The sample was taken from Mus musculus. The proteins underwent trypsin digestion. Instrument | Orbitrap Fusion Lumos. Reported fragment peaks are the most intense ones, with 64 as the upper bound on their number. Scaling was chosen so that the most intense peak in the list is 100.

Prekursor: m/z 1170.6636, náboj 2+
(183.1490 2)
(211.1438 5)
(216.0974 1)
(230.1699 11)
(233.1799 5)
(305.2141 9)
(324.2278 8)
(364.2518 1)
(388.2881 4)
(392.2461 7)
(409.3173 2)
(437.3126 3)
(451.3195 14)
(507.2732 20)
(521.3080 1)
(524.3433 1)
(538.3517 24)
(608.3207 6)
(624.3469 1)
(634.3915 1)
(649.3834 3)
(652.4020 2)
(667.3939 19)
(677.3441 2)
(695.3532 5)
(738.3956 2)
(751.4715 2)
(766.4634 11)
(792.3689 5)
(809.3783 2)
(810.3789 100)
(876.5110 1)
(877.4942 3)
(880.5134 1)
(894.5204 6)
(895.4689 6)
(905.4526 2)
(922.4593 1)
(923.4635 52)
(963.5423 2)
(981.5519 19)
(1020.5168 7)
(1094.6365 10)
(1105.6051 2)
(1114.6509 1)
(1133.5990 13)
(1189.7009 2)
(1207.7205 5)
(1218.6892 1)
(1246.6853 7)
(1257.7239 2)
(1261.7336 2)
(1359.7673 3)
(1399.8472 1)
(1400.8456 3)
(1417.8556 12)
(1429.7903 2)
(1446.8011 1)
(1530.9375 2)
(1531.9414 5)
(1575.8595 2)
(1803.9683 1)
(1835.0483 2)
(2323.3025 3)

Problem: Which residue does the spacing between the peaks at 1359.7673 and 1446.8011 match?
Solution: They sit 87.0338 apart, and that matches serine (S) (residue mass 87.0320).

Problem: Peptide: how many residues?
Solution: The peptide has 16 residues.

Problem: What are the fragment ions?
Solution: 451.3195 [y1 +K[+304.2071]] | 538.3517 [y2 +S] | 667.3939 [y3 +E] | 766.4634 [y4 +V] | 894.5204 [y5 +Q] | 981.5519 [y6 +S] | 1094.6365 [y7 +L] | 1207.7205 [y8 +L] | 1417.8556 [y10 +PL] | 1530.9375 [y11 +I] | 392.2461 [b1 +[+304.2071]-S] | 507.2732 [b2 +D] | 608.3207 [b3 +T] | 695.3532 [b4 +S] | 810.3789 [b5 +D] | 923.4635 [b6 +I] | 1020.5168 [b7 +P] | 1133.5990 [b8 +L] | 1246.6853 [b9 +L] | 1359.7673 [b10 +L] | 1446.8011 [b11 +S] | 649.3834 [y3-18] | 876.5110 [y5-18] | 877.4942 [y5-17] | 963.5423 [y6-18] | 1189.7009 [y8-18] | 1399.8472 [y10-18] | 677.3441 [b4-18] | 792.3689 [b5-18] | 905.4526 [b6-18] | 364.2518 [a1] | 895.4689 [a6] | 1105.6051 [a8] | 1218.6892 [a9] | 183.1490 [internal IP-28] | 211.1438 [internal IP] | 216.0974 [internal SQ] | 324.2278 [internal IPL] | 437.3126 [internal IPLL] | 524.3433 [internal PLLLS] | 652.4020 [internal PLLLSQ] | 305.2141 [cleaved tag]

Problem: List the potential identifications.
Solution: [+304.2071]-SDTSDIPLLLSQVESK[+304.2071]
Probability correct: 99%
Lower-ranked matches: none close

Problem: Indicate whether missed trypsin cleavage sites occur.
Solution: No, none.

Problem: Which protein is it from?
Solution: Protein FAM98B (Fam98b, Q80VD1), residues 162 to 177.

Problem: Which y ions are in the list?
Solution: y1, y2, y3, y4, y5, y6, y7, y8, y10 and y11.

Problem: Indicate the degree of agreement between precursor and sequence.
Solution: The computed m/z is 1170.6613; the error is therefore +1.9 ppm.